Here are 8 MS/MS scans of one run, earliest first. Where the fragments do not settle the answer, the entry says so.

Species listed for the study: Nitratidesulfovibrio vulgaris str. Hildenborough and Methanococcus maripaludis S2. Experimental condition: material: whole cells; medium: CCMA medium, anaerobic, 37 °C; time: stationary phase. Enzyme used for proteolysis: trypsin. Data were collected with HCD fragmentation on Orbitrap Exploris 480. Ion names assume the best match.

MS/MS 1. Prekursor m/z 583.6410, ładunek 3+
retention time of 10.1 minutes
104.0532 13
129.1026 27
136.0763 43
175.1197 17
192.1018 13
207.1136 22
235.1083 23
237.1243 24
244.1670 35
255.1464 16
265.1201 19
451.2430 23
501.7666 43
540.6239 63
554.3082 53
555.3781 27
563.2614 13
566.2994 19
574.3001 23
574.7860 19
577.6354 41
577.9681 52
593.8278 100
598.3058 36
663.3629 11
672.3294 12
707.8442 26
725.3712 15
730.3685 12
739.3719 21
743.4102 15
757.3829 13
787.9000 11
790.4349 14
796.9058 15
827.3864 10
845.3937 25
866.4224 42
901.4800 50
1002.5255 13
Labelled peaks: none
Interpretation: none found

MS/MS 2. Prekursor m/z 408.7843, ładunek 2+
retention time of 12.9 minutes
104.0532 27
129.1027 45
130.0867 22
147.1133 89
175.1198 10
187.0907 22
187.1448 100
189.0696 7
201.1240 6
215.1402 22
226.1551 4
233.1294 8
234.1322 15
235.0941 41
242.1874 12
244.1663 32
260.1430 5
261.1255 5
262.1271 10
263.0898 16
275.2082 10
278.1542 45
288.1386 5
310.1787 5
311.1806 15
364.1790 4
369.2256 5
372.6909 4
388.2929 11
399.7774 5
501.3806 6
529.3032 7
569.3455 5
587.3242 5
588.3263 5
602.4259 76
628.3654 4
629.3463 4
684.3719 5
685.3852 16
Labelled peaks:
147.1133: y1 +K
275.2082: y2 +K
388.2929: y3 +L
501.3806: y4 +I
602.4259: y5 +T
215.1402: b2 +TI
129.1027: y1-H2O
130.0867: y1-NH3
187.1448: a2
399.7774: parent-H2O(2+)
242.1874: int LK
Interpretation: TITILKK, 0.75 / TLTLLKK, 0.05 / TLLTLKK, 0.05

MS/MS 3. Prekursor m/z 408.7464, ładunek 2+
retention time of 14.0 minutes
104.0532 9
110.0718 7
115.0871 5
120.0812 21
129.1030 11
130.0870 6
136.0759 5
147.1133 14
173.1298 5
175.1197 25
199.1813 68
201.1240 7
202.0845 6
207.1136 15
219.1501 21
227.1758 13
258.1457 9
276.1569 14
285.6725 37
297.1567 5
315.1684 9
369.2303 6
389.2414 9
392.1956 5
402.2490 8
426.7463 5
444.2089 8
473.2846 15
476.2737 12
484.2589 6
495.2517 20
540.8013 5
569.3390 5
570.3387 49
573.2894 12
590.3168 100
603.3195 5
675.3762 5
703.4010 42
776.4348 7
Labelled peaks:
147.1133: y1 +K
276.1569: y2 +E
389.2414: y3 +L
476.2737: y4 +S
590.3168: y5 +N
703.4010: y6 +I
227.1758: b2 +LI
129.1030: y1-H2O
130.0870: y1-NH3
258.1457: y2-H2O
573.2894: y5-NH3
199.1813: a2
173.1298: int SL-CO
201.1240: int SL
202.0845: int NS
297.1567: int INS-H2O
315.1684: int INS
444.2089: int NSLE
Interpretation: LINSLEK, 0.95
Calculated monoisotopic mass: 815.4753 Da; Cleavages seen: 6 of 6

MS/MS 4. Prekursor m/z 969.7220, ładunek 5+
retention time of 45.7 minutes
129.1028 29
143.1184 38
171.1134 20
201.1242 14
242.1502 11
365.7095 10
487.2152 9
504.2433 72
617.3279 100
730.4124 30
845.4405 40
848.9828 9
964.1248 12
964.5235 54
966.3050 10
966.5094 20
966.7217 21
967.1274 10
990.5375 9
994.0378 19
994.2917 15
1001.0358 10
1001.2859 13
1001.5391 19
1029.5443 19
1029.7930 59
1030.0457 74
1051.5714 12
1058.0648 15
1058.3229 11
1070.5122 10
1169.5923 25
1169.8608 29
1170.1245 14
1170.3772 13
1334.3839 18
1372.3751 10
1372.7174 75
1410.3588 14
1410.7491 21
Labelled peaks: none
Interpretation: no confident match

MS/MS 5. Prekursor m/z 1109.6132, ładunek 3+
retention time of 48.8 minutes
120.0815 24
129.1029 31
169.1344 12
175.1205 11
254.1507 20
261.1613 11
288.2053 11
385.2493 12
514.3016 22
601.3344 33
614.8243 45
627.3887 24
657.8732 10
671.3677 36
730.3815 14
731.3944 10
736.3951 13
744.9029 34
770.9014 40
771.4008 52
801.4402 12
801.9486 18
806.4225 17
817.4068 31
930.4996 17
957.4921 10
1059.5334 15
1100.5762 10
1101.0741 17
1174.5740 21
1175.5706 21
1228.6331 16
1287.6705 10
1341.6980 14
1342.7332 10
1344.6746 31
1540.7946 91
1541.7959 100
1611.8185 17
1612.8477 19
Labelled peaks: none
Interpretation: no confident match

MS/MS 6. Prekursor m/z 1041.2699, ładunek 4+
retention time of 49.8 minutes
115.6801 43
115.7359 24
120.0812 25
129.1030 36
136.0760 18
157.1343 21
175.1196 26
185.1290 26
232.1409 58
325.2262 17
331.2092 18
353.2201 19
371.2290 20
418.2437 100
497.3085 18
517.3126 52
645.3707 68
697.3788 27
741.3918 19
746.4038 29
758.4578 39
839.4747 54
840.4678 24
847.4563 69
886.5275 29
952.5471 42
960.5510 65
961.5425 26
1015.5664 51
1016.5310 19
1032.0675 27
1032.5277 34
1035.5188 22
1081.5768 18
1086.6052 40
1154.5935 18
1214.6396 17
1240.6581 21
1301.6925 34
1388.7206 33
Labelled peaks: none
Interpretation: no reliable match

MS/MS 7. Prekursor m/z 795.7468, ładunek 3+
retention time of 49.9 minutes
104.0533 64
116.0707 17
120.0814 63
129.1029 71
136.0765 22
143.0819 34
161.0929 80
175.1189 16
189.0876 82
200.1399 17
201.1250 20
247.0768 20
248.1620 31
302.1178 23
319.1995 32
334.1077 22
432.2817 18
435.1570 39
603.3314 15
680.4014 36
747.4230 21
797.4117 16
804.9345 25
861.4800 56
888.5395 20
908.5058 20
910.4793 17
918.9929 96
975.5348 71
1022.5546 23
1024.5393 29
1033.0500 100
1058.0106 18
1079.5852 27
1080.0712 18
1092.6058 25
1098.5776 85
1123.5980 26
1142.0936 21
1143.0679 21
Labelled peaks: none
Interpretation: unknown

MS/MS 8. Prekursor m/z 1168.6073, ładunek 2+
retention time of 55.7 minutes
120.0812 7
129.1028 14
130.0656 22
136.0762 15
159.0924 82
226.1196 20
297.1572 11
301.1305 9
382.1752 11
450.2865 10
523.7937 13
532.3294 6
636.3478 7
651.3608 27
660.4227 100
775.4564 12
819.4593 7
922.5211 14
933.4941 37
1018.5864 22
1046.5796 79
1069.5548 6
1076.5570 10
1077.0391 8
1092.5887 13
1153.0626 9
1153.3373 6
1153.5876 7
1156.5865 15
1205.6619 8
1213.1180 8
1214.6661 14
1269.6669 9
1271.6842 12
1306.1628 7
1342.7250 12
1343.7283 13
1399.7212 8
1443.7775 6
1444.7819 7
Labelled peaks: none
Interpretation: no peptide assigned